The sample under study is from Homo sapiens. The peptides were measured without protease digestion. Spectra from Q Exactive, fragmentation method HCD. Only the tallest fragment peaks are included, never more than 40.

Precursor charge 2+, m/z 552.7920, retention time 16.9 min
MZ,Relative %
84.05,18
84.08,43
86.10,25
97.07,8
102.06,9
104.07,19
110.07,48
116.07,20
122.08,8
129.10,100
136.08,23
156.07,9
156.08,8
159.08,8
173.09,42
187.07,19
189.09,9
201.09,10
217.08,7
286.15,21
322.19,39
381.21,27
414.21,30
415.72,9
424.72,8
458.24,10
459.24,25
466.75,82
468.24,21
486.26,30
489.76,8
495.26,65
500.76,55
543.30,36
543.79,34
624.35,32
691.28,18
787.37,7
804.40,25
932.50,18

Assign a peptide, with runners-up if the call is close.
REKEFNKGP
How sure: 0.99

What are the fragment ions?
116.07 y1
173.09 y2
286.15 b2
804.40 b6
932.50 b7
466.75 b7 2+
495.26 b8 2+
787.37 b6-NH3
458.24 b7-NH3 2+
486.26 b8-H2O 2+
543.79 precursor-H2O 2+
84.05 immonium E-H2O
84.08 immonium K-NH3
102.06 immonium E